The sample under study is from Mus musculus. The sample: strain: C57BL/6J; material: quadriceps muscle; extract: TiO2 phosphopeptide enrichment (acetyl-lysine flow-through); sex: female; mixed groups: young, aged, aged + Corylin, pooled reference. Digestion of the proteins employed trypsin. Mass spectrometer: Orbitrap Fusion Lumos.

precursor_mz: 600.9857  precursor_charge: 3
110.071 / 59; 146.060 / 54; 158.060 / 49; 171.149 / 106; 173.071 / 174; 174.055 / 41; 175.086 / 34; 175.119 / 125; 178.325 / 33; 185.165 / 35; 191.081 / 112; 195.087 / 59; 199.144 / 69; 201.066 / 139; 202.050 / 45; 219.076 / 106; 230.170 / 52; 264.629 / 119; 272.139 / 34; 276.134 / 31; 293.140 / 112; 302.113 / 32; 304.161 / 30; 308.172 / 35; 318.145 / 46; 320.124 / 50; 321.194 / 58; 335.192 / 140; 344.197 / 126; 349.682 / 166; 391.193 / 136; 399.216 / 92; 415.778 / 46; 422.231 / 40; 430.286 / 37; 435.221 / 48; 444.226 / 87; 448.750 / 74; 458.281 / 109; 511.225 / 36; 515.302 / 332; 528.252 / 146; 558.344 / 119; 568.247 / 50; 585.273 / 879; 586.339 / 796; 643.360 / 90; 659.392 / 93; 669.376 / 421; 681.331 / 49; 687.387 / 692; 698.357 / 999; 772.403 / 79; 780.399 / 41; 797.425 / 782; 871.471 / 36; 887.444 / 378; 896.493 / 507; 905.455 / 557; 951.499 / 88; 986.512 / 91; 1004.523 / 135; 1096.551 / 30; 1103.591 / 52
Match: [TMT6plex]-DLGATW[Dioxidation]VVLGHSER
How sure: 90%
Elemental formula: C76[13C]4H126N21[15N]O25
Calculated mass: 1799.9369 Da
Error: -0.9 ppm
Explained intensity: 83%
Cleavages seen: 12 of 13
Protein match: Triosephosphate isomerase (Tpi1, P17751)
Protein positions: 86-99
Neutral mass: 1799.935 Da
Labelled peaks:
110.071 / 59 = H immonium; 146.060 / 54 = unassigned; 158.060 / 49 = unassigned; 171.149 / 106 = VV-CO internal; 173.071 / 174 = unassigned; 174.055 / 41 = unassigned; 175.086 / 34 = unassigned; 175.119 / 125 = y1; 178.325 / 33 = unassigned; 185.165 / 35 = unassigned; 191.081 / 112 = unassigned; 195.087 / 59 = GH internal; 199.144 / 69 = VV internal; 201.066 / 139 = unassigned; 202.050 / 45 = unassigned; 219.076 / 106 = unassigned; 230.170 / 52 = cleaved tag; 264.629 / 119 = y4++; 272.139 / 34 = unassigned; 276.134 / 31 = unassigned; 293.140 / 112 = y5++; 302.113 / 32 = TW[Dioxidation]-H2O internal; 304.161 / 30 = y2; 308.172 / 35 = LGH internal; 318.145 / 46 = W[Dioxidation]V internal; 320.124 / 50 = TW[Dioxidation] internal; 321.194 / 58 = unassigned; 335.192 / 140 = unassigned; 344.197 / 126 = unassigned; 349.682 / 166 = y6++; 391.193 / 136 = y3; 399.216 / 92 = y7++; 415.778 / 46 = unassigned; 422.231 / 40 = unassigned; 430.286 / 37 = a2; 435.221 / 48 = unassigned; 444.226 / 87 = unassigned; 448.750 / 74 = y8++; 458.281 / 109 = b2; 511.225 / 36 = y4-NH3; 515.302 / 332 = b3; 528.252 / 146 = y4; 558.344 / 119 = a4; 568.247 / 50 = y5-NH3; 585.273 / 879 = y5; 586.339 / 796 = b4; 643.360 / 90 = unassigned; 659.392 / 93 = a5; 669.376 / 421 = b5-H2O; 681.331 / 49 = y6-NH3; 687.387 / 692 = b5; 698.357 / 999 = y6; 772.403 / 79 = unassigned; 780.399 / 41 = y7-NH3; 797.425 / 782 = y7; 871.471 / 36 = unassigned; 887.444 / 378 = b6-H2O; 896.493 / 507 = y8; 905.455 / 557 = b6; 951.499 / 88 = unassigned; 986.512 / 91 = b7-H2O; 1004.523 / 135 = b7; 1096.551 / 30 = y9-H2O; 1103.591 / 52 = b8